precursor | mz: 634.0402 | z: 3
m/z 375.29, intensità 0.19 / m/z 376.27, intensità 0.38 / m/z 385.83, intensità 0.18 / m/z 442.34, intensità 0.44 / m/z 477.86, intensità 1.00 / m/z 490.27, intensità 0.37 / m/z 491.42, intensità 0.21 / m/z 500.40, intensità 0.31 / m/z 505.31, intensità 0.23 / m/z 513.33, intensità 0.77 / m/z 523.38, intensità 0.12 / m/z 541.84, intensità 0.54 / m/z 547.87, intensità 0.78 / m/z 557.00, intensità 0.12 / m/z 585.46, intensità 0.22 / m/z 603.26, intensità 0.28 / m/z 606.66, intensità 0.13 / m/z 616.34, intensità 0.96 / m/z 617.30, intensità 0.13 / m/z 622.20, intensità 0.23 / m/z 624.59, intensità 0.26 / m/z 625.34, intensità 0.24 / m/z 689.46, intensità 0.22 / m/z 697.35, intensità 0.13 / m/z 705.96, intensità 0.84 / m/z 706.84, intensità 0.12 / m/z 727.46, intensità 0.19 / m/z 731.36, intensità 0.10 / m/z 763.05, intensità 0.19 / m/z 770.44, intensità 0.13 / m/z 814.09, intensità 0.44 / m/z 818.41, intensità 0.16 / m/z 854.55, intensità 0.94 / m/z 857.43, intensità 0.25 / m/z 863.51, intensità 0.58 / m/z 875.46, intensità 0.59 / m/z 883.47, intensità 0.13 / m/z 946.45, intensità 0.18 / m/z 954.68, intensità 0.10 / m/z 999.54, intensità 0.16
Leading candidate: (tmt)-AALTALLAAGSQLDTVR, probability 99%
PTMs: a TMT 6/10/11-plex tag on the N-terminus; Formula: C80[13C]4H147N22[15N]O26; Theoretical neutral mass: 1899.0992 Da; Species: Homo sapiens; Peptide ends: one end was not made by the enzyme
Labelled peaks:
* 375.29 = y3
* 490.27 = y4
* 603.26 = y5
* 731.36 = y6
* 818.41 = y7
* 875.46 = y8
* 946.45 = y9
* 770.44 = b6
* 883.47 = b7
* 954.68 = b8
* 477.86 = b8++
* 513.33 = b9++
* 541.84 = b10++
* 705.96 = b13++
* 814.09 = b15++
* 863.51 = b16++
* 557.00 = y11-H2O++
* 854.55 = b16-H2O++
* 585.46 = b11++ or y5-H2O

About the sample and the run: Organism(s): Homo sapiens. Experimental condition: fraction: 17. The digesting enzyme was trypsin. Measured on Orbitrap Fusion Lumos (CID). Fragment masses are of low resolution, good to about 0.5 m/z.